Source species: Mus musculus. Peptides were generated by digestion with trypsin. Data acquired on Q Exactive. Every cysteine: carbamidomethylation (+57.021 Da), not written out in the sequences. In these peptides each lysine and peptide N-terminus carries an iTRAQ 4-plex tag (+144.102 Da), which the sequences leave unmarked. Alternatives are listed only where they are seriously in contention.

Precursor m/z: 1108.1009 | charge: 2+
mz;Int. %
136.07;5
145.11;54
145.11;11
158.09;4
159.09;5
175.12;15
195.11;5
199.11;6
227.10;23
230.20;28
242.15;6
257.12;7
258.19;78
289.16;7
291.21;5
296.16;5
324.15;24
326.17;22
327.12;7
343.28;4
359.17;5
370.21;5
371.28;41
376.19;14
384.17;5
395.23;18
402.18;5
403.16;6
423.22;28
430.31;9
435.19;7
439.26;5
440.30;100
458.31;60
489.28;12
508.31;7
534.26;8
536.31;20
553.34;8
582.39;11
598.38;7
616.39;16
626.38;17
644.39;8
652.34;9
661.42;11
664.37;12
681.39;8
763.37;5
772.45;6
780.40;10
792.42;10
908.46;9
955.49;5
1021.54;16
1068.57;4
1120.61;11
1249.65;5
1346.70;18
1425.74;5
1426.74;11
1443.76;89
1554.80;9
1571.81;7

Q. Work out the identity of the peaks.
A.
ion	m/z
y1	175.12
y3	289.16
y4	376.19
y5	489.28
y6	652.34
y7	780.40
y8	908.46
y9	1021.54
y10	1120.61
y11	1249.65
y12	1346.70
y13	1443.76
y14	1571.81
b1	258.19
b2	371.28
b3	458.31
b4	644.39
b5	772.45
y1-NH3	158.09
y4-NH3	359.17
y7-NH3	763.37
y13-H2O	1425.74
y13-NH3	1426.74
y14-NH3	1554.80
b3-H2O	440.30
b4-H2O	626.38
a1	230.20
a2	343.28
a3	430.31
a4	616.39
internal PP	195.11
internal PE-CO	199.11
internal PE	227.10
internal IQ	242.15
internal QQ	257.12
internal PPE	324.15
internal PEV	326.17
internal IQQ	370.21
internal SWQ-H2O	384.17
internal SWQ	402.18
internal PPEV	423.22
internal PEVI	439.26
internal PPEVI	536.31
internal PPEVIQ	664.37
imm. Y	136.07
imm. W	159.09
intact tag	145.11

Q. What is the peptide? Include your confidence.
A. IISWQPPEVIQQYLSGGR - 99%

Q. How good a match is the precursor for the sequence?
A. Expected m/z 1108.1032; deviation -2.1 ppm.

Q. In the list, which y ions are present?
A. y1, y3, y4, y5, y6, y7, y8, y9, y10, y11, y12, y13 and y14.